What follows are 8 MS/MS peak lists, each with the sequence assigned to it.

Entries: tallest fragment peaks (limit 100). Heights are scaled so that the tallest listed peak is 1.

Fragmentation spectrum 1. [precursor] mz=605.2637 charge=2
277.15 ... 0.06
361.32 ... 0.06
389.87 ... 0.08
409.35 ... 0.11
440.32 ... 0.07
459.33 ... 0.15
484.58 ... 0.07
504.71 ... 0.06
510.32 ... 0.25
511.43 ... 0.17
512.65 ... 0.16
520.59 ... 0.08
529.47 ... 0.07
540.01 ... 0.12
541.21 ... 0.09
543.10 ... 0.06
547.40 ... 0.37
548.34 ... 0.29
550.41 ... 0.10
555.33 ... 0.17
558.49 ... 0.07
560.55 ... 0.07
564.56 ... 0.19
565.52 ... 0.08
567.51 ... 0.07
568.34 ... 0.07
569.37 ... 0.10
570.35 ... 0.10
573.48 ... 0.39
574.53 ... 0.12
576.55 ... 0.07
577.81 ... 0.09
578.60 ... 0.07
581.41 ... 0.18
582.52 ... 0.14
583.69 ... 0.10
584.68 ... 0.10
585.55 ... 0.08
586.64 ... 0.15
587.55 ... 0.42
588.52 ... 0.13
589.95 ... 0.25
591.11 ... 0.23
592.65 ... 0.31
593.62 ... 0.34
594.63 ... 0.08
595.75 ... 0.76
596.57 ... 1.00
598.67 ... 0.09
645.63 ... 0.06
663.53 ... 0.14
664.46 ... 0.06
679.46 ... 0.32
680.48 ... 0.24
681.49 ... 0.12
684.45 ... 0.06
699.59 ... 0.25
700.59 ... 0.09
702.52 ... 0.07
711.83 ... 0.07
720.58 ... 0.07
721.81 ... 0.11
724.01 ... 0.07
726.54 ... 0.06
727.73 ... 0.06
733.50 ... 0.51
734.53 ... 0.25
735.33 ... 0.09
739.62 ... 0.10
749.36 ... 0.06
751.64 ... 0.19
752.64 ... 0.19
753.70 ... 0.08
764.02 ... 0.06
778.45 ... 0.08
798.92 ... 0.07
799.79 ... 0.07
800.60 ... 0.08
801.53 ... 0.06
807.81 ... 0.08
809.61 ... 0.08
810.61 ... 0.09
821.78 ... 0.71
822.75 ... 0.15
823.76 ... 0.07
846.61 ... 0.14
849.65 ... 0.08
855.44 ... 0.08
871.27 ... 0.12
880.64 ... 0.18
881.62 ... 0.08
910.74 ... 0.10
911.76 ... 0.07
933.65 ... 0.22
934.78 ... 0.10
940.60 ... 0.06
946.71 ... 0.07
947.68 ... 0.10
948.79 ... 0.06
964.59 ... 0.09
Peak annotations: 596.57 precursor-18(2+), 733.50 y6, 547.40 y5, 734.53 y6 M+1, 933.65 y8, 459.33 b4-18, 663.53 b5, 846.61 y7, 934.78 y8 M+1, 964.59 b8, 849.65 b7, 702.52 b6-18, 529.47 y5-18, 720.58 b6, 361.32 y3, 664.46 b5 M+1, 277.15 b2
Match: M(ox)ESLWGEDAR
Posterior probability: 99%
Error: -0.3 ppm
Precursor neutral mass: 1208.513 Da

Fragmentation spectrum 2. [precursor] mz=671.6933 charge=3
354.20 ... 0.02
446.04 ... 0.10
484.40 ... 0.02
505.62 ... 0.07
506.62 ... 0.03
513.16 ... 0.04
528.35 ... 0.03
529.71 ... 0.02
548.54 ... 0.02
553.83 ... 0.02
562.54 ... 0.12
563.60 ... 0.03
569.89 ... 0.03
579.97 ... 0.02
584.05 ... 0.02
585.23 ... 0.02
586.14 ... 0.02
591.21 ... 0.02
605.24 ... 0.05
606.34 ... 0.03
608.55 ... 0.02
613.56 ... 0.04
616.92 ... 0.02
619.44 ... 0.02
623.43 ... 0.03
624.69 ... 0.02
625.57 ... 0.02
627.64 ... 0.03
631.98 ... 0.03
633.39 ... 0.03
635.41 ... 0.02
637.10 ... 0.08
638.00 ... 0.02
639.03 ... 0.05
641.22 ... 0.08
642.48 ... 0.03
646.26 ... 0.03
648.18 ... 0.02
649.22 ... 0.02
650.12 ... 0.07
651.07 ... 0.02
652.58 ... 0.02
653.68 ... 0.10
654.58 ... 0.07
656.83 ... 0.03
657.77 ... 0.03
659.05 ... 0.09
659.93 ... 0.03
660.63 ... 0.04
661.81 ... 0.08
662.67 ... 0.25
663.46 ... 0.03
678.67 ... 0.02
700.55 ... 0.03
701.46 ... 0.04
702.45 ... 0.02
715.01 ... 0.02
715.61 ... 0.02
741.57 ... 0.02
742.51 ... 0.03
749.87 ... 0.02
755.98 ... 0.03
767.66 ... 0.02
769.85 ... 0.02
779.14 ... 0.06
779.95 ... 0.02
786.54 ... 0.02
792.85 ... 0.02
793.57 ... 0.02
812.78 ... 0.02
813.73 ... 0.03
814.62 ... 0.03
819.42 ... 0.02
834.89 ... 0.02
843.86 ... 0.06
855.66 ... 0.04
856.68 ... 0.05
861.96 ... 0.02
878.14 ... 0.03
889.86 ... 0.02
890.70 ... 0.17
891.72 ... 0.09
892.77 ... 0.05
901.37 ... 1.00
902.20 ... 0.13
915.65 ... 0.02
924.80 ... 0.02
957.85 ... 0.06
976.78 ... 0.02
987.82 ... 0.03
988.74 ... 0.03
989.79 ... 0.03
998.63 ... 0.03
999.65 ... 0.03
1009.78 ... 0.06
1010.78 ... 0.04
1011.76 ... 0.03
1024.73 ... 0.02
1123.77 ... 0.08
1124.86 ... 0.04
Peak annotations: 901.37 y16(2+), 890.70 y8, 562.54 b10(2+), 446.04 y8(2+), 891.72 y8 M+1
Match: VLDEQRPGEVPDFVALTK
Posterior probability: 99%
Error: +0.1 ppm
Precursor neutral mass: 2012.058 Da

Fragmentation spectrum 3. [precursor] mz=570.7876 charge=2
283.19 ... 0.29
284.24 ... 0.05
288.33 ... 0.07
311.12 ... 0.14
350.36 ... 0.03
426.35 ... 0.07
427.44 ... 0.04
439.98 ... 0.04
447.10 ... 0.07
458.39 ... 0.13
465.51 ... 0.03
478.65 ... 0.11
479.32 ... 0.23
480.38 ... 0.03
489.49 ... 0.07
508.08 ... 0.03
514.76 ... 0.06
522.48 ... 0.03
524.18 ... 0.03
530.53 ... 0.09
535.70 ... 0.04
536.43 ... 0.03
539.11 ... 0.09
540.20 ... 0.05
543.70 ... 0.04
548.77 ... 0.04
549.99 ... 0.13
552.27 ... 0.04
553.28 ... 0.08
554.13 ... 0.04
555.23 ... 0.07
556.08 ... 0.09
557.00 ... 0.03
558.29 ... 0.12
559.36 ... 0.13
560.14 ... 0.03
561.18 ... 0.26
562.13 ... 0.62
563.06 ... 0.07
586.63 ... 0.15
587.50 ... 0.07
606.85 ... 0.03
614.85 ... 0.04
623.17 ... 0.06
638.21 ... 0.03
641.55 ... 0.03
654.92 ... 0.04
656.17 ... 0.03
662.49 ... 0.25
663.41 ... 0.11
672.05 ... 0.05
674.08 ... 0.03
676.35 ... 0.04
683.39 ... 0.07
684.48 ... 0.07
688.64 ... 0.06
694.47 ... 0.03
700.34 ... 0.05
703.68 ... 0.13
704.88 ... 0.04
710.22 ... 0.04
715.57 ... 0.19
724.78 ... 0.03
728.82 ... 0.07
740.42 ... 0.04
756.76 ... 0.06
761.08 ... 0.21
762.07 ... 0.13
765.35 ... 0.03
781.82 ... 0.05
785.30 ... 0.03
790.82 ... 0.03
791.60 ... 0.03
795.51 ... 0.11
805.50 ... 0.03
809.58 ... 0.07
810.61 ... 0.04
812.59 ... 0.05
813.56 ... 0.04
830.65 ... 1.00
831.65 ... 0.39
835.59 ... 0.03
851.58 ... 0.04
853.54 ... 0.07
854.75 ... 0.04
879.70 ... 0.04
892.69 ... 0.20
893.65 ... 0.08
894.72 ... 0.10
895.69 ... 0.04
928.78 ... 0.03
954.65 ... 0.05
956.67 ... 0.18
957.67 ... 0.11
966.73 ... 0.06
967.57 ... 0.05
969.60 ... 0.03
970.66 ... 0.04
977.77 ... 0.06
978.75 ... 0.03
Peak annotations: 830.65 y7, 562.13 precursor-18(2+), 831.65 y7 M+1, 283.19 a2, 715.57 y6, 586.63 y5, 311.12 b2, 458.39 y4, 683.39 b5, 587.50 y5 M+1, 853.54 b7, 288.33 y2, 426.35 b3, 966.73 b8, 812.59 y7-18, 967.57 b8 M+1, 740.42 b6, 835.59 b7-18
Match: YFDEQGIIR
Posterior probability: 99%
Error: -0.4 ppm
Precursor neutral mass: 1139.561 Da

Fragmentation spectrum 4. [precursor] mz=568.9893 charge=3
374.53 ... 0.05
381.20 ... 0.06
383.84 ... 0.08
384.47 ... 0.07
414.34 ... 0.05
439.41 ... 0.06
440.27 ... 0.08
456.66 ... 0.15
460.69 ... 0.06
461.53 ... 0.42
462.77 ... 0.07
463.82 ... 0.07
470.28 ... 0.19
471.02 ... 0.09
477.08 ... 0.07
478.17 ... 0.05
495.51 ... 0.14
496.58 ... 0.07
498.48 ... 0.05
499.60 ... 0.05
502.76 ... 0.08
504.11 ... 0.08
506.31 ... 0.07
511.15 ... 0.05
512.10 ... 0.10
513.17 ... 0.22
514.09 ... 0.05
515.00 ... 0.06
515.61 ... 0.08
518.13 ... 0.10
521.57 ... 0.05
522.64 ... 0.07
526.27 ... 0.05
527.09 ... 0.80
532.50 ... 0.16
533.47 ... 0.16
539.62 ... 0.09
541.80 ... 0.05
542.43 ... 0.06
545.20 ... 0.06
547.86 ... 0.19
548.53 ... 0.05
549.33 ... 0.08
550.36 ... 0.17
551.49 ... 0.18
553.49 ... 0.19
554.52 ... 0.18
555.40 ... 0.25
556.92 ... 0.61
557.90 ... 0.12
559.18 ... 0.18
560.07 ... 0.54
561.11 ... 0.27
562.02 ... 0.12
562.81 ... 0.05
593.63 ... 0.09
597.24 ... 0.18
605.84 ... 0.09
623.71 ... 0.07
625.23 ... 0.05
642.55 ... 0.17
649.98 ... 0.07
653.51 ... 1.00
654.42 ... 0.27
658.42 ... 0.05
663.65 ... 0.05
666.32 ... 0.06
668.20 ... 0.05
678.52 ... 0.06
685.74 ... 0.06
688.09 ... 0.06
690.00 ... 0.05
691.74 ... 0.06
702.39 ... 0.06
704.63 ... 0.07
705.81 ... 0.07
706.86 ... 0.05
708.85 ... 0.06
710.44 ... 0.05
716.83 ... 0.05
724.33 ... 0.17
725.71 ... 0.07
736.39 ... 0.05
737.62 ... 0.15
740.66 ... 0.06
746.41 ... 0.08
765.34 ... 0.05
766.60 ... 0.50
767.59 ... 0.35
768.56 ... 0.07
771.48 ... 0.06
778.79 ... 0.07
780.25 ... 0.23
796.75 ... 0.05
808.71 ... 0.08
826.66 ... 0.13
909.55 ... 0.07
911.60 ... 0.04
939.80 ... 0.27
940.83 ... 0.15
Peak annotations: 653.51 y6, 527.09 b10(2+), 766.60 y7, 461.53 b9-18(2+), 654.42 y6 M+1, 939.80 b9, 555.40 b5, 780.25 b15(2+) or y15-18(2+), 642.55 b6, 532.50 y10(2+), 940.83 b9 M+1, 495.51 y4, 826.66 b8, 518.13 b10-18(2+)
Match: KDVIVSPSILSANFSK
Posterior probability: 99%
Error: +0.2 ppm
Source protein: ribulose-phosphate 3-epimerase (SELMODRAFT_154018, D8S0X1)
Precursor neutral mass: 1703.946 Da

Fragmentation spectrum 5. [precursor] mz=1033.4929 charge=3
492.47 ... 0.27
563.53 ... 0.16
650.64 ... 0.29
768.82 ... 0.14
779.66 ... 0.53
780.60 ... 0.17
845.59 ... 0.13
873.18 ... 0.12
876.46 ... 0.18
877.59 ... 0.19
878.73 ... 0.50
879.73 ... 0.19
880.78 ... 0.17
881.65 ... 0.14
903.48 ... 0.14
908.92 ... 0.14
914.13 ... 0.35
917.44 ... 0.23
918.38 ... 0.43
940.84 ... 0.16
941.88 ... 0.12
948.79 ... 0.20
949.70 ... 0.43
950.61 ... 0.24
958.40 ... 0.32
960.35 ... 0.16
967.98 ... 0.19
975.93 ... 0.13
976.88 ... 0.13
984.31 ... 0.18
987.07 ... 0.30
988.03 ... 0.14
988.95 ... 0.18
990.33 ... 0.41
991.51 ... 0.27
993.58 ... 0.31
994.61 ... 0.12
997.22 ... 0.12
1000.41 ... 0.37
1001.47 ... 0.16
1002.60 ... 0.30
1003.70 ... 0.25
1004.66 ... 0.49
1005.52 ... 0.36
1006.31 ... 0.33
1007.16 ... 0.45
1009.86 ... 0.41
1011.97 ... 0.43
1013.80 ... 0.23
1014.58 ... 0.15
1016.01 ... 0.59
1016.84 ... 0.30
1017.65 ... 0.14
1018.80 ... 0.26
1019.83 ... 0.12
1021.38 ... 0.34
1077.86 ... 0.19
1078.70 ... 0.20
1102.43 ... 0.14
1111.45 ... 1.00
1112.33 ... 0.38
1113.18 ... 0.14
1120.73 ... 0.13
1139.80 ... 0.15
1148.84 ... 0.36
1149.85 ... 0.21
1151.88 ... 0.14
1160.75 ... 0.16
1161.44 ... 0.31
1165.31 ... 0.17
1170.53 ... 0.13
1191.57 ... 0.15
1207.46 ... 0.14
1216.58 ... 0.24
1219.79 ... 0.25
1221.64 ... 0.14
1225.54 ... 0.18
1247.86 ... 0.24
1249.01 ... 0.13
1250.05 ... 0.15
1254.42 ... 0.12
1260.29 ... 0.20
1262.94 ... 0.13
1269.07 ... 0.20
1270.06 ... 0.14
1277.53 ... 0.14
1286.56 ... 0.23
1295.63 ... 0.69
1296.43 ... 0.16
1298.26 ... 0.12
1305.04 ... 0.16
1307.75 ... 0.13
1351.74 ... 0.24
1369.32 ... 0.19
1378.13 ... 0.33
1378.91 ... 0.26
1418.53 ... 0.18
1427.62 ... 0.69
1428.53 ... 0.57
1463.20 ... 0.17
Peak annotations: 1111.45 b22(2+), 1427.62 b28(2+), 779.66 y7, 878.73 y8, 1004.66 y20(2+), 949.70 y9, 1148.84 y11, 1378.13 b27(2+), 1002.60 b20-18(2+), 650.64 y6, 492.47 y4, 1219.79 b11, 950.61 y9 M+1, 1247.86 y12, 1149.85 y11 M+1, 1269.07 b25(2+), 1077.86 y10, 879.73 y8 M+1, 1225.54 b24(2+), 780.60 y7 M+1, 1160.75 b23(2+), 563.53 y5, 940.84 y19(2+), 1262.94 y25(2+), 1249.01 y12 M+1
Match: LSSWTDDGQTQSGTQSTAVAQAVESAFVAR
Posterior probability: 90%
Error: -0.6 ppm
Precursor neutral mass: 3097.457 Da

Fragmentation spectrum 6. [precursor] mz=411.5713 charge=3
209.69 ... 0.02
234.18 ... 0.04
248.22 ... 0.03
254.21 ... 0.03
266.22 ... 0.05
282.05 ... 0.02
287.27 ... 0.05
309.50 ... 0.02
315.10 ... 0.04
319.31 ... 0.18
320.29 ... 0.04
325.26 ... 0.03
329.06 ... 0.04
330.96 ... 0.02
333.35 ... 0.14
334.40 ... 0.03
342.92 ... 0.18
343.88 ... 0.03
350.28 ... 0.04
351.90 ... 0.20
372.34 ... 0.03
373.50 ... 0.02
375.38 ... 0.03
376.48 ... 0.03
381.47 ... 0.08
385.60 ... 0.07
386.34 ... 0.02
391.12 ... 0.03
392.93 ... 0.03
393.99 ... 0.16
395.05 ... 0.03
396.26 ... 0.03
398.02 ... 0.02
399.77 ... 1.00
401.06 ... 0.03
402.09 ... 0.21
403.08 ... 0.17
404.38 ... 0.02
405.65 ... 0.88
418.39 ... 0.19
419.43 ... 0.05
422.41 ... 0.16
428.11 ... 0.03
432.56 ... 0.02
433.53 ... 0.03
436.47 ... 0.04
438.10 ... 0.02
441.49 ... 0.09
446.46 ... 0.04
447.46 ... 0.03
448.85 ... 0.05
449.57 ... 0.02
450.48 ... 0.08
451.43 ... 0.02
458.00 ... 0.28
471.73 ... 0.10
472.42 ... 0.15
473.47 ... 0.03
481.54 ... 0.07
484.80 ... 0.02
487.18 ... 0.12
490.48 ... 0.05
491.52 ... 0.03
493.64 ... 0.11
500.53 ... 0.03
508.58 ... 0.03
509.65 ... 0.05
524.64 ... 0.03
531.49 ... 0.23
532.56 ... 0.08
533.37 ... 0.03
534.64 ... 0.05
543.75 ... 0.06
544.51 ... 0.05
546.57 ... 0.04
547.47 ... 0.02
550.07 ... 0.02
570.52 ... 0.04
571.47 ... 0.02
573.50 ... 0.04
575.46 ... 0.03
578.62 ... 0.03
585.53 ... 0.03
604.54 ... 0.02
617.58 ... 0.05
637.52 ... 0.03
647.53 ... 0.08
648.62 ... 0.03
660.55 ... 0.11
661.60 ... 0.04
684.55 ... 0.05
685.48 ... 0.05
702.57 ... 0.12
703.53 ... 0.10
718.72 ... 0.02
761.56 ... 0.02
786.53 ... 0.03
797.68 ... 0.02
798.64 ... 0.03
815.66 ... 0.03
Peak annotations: 405.65 precursor-18(3+), 458.00 b8(2+), 531.49 y5, 351.90 b6(2+), 418.39 y4, 342.92 b6-18(2+), 319.31 y3, 472.42 b4, 702.57 b6, 660.55 y6, 493.64 b9(2+), 532.56 y5 M+1, 419.43 y4 M+1, 661.60 y6 M+1, 573.50 b5, 254.21 b2, 815.66 b7, 473.47 b4 M+1, 325.26 b3, 761.56 y7
Match: RPAFTELVATK
Posterior probability: 99%
Error: -0.3 ppm
Source protein: NADH:ubiquinone reductase (non-electrogenic) (SELMODRAFT_176951, D8S4Y4)
Precursor neutral mass: 1231.692 Da

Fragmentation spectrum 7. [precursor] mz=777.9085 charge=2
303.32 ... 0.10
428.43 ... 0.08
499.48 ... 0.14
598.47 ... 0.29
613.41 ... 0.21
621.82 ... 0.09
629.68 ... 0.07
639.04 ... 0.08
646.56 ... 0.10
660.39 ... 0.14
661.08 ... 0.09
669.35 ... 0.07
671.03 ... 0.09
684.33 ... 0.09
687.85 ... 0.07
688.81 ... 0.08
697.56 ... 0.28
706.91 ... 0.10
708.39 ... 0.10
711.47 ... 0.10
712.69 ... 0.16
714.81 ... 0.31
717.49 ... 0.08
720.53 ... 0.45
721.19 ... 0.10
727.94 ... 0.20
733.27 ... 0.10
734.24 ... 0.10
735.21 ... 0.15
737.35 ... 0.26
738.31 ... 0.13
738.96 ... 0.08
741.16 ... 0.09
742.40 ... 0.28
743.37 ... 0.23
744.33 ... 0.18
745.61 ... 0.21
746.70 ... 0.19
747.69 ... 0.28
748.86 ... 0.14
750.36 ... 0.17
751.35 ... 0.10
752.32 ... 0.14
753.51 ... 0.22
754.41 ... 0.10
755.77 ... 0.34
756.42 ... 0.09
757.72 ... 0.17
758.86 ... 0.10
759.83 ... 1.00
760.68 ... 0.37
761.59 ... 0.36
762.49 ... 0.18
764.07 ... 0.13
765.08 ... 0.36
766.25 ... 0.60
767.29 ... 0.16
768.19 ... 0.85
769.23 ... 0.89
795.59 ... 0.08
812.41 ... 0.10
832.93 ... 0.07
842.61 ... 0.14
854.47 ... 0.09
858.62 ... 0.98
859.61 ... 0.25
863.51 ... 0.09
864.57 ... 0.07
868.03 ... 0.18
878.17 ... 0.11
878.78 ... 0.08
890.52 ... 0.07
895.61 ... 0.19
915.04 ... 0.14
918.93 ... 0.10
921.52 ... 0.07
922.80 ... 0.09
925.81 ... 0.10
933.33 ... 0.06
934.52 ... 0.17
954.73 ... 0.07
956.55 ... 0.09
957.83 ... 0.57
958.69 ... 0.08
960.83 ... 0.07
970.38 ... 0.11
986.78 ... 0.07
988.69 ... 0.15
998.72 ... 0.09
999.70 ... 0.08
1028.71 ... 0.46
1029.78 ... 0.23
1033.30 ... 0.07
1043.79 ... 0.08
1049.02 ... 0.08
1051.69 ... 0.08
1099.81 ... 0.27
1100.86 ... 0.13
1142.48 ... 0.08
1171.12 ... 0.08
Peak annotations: 858.62 y7, 769.23 precursor-18(2+), 957.83 y8, 1028.71 y9, 720.53 y14(2+), 761.59 y6, 598.47 b7, 697.56 b8, 1099.81 y10, 859.61 y7 M+1, 1029.78 y9 M+1, 762.49 y6 M+1, 499.48 a6, 1100.86 y10 M+1, 303.32 y2, 646.56 y5, 671.03 y13(2+), 958.69 y8 M+1, 428.43 a5
Match: DVVAAAAVPDVEDKR
Posterior probability: 99%
Error: -1.6 ppm
Source protein: Elongation factor Ts (SELMODRAFT_40704, D8T3V5)
Precursor neutral mass: 1553.802 Da

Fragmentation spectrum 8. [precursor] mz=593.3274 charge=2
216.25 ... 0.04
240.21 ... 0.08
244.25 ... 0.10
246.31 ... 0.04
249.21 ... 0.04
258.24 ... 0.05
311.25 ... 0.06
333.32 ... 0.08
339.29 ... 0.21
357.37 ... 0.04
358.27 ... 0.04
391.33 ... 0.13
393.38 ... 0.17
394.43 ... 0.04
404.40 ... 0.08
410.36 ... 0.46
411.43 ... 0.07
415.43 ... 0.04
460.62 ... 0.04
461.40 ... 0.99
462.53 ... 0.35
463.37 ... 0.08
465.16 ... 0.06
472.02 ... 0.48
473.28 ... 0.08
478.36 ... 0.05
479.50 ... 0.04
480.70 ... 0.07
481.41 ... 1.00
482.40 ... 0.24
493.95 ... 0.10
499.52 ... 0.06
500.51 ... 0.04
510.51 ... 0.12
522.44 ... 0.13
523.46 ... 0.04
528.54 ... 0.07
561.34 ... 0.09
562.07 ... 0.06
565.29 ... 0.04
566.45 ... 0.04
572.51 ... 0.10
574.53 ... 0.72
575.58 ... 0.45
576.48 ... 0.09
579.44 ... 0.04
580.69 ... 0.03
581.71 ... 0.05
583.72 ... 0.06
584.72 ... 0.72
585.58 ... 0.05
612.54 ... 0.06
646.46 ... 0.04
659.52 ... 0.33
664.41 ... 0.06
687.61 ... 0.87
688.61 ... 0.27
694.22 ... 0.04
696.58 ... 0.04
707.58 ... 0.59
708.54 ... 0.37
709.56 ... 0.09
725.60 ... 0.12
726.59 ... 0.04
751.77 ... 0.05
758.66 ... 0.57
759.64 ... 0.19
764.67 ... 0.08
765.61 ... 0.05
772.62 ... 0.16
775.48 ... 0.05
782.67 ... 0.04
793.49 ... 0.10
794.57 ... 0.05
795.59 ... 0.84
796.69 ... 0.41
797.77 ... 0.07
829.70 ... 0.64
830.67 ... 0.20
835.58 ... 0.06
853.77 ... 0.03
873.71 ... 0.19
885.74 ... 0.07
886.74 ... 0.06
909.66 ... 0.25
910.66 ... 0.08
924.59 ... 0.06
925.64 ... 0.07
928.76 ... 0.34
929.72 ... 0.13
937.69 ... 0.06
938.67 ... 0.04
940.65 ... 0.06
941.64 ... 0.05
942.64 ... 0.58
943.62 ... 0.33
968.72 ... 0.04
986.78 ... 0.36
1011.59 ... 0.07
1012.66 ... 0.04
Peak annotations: 481.41 b5-18, 461.40 y5, 687.61 y7, 584.72 precursor-18(2+), 574.53 y6, 829.70 y9, 707.58 b7-18, 758.66 y8, 410.36 b4-18, 462.53 y5 M+1, 928.76 y10, 688.61 y7 M+1, 339.29 b3-18, 830.67 y9 M+1, 759.64 y8 M+1, 929.72 y10 M+1, 725.60 b7, 404.40 y4, 240.21 b2-18, 333.32 y3, 764.67 b8-18, 835.58 b9-18, 612.54 b6, 940.65 a10, 499.52 b5, 258.24 b2, 968.72 b10, 726.59 b7 M+1, 782.67 b8, 357.37 b3, 853.77 b9
Match: EQVAALIGADAK
Posterior probability: 99%
Error: +0.1 ppm
Precursor neutral mass: 1184.640 Da

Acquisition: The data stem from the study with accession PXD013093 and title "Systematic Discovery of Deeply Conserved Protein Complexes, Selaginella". Source organism: Selaginella moellendorffii. Digest: trypsin. Spectra were acquired on Orbitrap Fusion Lumos. MS2 resolution: low (0.5 m/z tolerance).